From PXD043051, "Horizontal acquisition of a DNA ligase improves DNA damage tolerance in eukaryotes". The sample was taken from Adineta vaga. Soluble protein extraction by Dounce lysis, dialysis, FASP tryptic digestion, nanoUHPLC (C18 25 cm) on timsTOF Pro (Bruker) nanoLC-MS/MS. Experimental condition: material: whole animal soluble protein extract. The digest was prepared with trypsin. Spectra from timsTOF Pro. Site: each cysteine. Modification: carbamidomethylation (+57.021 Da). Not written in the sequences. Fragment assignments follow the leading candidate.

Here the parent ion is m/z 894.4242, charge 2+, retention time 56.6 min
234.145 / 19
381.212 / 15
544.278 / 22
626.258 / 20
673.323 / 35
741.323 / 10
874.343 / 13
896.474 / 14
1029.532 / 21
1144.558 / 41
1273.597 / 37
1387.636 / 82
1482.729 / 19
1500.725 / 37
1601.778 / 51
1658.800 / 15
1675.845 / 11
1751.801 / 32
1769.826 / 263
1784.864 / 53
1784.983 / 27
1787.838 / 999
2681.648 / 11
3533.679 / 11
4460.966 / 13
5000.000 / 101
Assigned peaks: 234.145 (y2+); 381.212 (y3+); 544.278 (y4+); 673.323 (y5+); 874.343 (b8+); 1029.532 (y8+); 1144.558 (y9+); 1273.597 (y10+); 1387.636 (y11+); 1482.729 (y12-H2O+); 1500.725 (y12+); 1601.778 (y13+); 1658.800 (y14+); 1787.838 (precursor+)
Candidate: EGTLNEDDLKEYFSK (prob. 50%) / EGTINEDDLKEYFSK (prob. 50%)
Precursor neutral mass: 1786.834 Da